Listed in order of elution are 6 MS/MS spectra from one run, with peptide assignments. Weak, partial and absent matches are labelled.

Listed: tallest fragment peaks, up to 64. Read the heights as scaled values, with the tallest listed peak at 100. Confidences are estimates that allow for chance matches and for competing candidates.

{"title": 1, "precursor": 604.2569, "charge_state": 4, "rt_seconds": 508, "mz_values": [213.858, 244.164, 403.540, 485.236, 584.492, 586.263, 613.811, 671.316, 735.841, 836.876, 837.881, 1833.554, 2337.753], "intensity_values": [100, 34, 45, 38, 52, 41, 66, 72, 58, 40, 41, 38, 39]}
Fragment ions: 485.236 -> y7^2+, 613.811 -> y9^2+, 671.316 -> y10^2+, 735.841 -> y11^2+, 836.876 -> y13^2+
Sequence: DDSHSAEDSEDEKEDHK[+72.0211]NVR
Probability: 25%
Other contenders: DDSHSAEDSEDEK[+72.0211]EDHKNVR (10%)
These differ only in where the modification sits.

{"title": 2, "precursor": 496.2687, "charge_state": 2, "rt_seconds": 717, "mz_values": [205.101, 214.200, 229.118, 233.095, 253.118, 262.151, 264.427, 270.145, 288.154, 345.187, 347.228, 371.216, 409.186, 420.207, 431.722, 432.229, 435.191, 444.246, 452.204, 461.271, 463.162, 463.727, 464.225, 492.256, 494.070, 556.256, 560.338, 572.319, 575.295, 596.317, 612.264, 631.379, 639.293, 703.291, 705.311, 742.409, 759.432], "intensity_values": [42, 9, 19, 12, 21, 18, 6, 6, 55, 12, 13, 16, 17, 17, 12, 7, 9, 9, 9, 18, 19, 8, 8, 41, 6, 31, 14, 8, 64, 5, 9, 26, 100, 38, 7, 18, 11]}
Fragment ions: 347.228 -> y2, 461.271 -> y3, 560.338 -> y4, 631.379 -> y5, 759.432 -> y6, 233.095 -> b2, 444.246 -> y3-17, 742.409 -> y6-17, 205.101 -> a2
Sequence: TMQAVNK[+72.0211]K
Probability: 90%

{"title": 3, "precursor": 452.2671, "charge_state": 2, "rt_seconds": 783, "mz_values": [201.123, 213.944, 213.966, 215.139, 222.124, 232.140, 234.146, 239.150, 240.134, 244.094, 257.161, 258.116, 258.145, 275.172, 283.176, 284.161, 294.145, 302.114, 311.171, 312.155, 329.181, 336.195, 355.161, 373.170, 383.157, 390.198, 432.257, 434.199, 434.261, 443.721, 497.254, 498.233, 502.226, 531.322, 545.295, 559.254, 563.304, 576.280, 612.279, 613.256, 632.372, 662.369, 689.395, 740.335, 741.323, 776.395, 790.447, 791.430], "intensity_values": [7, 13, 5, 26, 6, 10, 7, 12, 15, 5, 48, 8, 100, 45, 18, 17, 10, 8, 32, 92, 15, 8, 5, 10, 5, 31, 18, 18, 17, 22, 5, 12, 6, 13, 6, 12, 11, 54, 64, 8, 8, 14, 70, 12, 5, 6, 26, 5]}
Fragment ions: 232.140 -> y2, 432.257 -> y3, 531.322 -> y4, 632.372 -> y5, 689.395 -> y6, 790.447 -> y7, 215.139 -> b2, 336.195 -> y6-18^2+
Sequence: LTGTVK[+72.0211]GR
Probability: 90%

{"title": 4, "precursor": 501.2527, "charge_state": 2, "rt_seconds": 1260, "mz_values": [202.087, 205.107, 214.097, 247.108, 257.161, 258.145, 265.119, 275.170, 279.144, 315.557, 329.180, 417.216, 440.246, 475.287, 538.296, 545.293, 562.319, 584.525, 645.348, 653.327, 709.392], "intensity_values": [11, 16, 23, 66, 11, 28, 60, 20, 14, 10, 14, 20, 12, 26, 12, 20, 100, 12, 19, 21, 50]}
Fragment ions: 275.170 -> y2, 475.287 -> y3, 562.319 -> y4, 709.392 -> y5, 257.161 -> y2-18, 258.145 -> y2-17, 545.293 -> y4-17, 265.119 -> a2, 329.180 -> int K[+72.0211]Q
Sequence: EYFSK[+72.0211]QK
Probability: 90%

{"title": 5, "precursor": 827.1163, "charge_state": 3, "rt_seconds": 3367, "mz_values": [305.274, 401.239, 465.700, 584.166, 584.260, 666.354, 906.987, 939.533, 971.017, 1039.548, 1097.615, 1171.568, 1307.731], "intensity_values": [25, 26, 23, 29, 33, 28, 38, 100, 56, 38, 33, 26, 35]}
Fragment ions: 939.533 -> y10, 1097.615 -> y12, 1307.731 -> y14, 906.987 -> y19^2+, 971.017 -> y21^2+, 1039.548 -> y22^2+, 401.239 -> b3, 666.354 -> b6, 1171.568 -> b11
Sequence: TVK[+72.0211]HGAPSPSHPISAPQAAAAAALR at M+1
Probability: 40%

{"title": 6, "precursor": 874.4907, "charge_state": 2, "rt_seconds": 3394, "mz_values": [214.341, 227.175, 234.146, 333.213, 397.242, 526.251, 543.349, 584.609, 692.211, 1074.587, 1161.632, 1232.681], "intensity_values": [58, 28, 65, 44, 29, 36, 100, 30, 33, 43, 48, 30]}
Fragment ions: 234.146 -> y2, 333.213 -> y3, 543.349 -> y5, 1074.587 -> y9, 1161.632 -> y10, 1232.681 -> y11, 227.175 -> b2, 397.242 -> b4-18
Sequence: IISTTASK[+72.0211]TETPIVSK
Probability: 40%

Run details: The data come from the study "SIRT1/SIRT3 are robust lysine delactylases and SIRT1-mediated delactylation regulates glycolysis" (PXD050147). The sample originates from Homo sapiens. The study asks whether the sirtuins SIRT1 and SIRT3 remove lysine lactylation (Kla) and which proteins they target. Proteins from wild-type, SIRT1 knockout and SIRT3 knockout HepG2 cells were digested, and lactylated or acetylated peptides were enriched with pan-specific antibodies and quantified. HepG2 cell lysates were digested in solution with trypsin. Peptides were enriched with pan anti-Kla or pan anti-Kac antibody beads in NETN buffer, eluted with 0.1% TFA, and analysed label-free on a Q Exactive HF. Conditions of this sample: strain: HepG2; material: cells; health: hepatoblastoma; genotype: SIRT1 knockout; extract: lysine lactylation peptide enrichment (pan anti-Kla). The proteins had been digested by trypsin. Acquisition details: instrument Q Exactive HF, fragmentation HCD.